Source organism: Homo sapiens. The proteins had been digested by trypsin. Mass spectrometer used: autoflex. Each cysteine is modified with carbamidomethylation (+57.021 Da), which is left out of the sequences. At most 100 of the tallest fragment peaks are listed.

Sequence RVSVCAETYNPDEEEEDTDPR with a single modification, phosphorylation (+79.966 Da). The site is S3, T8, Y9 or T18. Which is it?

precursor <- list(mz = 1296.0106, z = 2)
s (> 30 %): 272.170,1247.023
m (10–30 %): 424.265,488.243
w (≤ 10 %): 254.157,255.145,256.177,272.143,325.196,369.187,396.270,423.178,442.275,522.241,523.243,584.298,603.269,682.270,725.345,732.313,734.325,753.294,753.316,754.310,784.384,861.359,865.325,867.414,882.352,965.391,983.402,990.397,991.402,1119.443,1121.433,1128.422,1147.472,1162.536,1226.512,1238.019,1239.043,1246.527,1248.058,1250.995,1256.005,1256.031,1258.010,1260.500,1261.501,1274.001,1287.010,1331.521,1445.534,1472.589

It is S3, and not T8, that fits b5 at 682.270, b6 at 753.316 and b7 at 882.352. S3 fits b5 at 682.270, b6 at 753.316 and b7 at 882.352; the alternative, Y9, fails to. A modification at S3 accounts for y4 at 488.243, y6 at 732.313 and b7 at 882.352, whereas one at T18 does not. The residue carrying it is S3: RVS(+79.97)VCAETYNPDEEEEDTDPR.

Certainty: 0.99
Fragment matches: 272.170 [y2], 488.243 [y4], 603.269 [y5], 732.313 [y6], 861.359 [y7], 990.397 [y8], 1119.443 [y9], 1331.521 [y11], 256.177 [b2], 423.178 [b3], 522.241 [b4], 682.270 [b5], 753.316 [b6], 882.352 [b7], 983.402 [b8], 1260.500 [b10], 1472.589 [b12], 255.145 [y2-17], 369.187 [y3-18], 325.196 [b3-98], 424.265 [b4-98], 584.298 [b5-98], 784.384 [b7-98], 865.325 [b7-17], 965.391 [b8-18], 1162.536 [b10-98], 1247.023 [prec-98^2], 1287.010 [prec-18^2], 991.402 [y8 isotope], 1261.501 [b10 isotope]